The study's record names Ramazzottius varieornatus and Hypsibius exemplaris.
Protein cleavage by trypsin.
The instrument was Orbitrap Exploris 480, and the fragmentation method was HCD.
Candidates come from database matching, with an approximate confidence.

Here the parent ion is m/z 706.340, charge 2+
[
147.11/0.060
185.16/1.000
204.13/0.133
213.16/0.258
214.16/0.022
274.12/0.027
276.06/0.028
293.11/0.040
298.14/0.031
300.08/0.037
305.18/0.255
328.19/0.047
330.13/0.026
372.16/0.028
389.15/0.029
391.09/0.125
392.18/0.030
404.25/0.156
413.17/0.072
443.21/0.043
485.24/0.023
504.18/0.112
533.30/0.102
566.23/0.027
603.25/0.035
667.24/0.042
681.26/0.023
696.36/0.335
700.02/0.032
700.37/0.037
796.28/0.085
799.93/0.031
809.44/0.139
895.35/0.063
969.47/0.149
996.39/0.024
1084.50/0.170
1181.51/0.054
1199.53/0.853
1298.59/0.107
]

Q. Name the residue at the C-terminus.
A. K, that is, lysine.

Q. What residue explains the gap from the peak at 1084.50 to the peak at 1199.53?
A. Taking the difference yields 115.03, in agreement with aspartate (D), residue mass 115.03.

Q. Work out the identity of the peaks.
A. 147.11 is y1, 204.13 is y2, 305.18 is y3, 404.25 is y4, 533.30 is y5, 696.36 is y6, 809.44 is y7, 969.47 is y8, 485.24 is y8++, 1084.50 is y9, 1199.53 is y10, 1298.59 is y11, 213.16 is b2, 328.19 is b3, 443.21 is b4, 1181.51 is y10-H2O, 185.16 is a2, 274.12 is internal C(+57.02)I, 276.06 is internal DC(+57.02), 293.11 is internal YE, 330.13 is internal VDD, 389.15 is internal DC(+57.02)I, 391.09 is internal DDC(+57.02), 392.18 is internal YEV, 504.18 is internal DDC(+57.02)I, 566.23 is internal C(+57.02)IYE

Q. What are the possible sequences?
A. LVDDC(+57.02)IYEVTGK
How sure: near certain

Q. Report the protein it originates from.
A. Translationally-controlled tumor protein homolog (RvY_02549-1, A0A1D1US52, Ramazzottius varieornatus), residues 22 to 33.

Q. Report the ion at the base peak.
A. You are looking at a2 at m/z 185.16, which corresponds to the first 2 residues (LV), charge 1+, minus CO.

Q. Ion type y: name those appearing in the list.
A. y1, y2, y3, y4, y5, y6, y7, y8, y9, y10 and y11.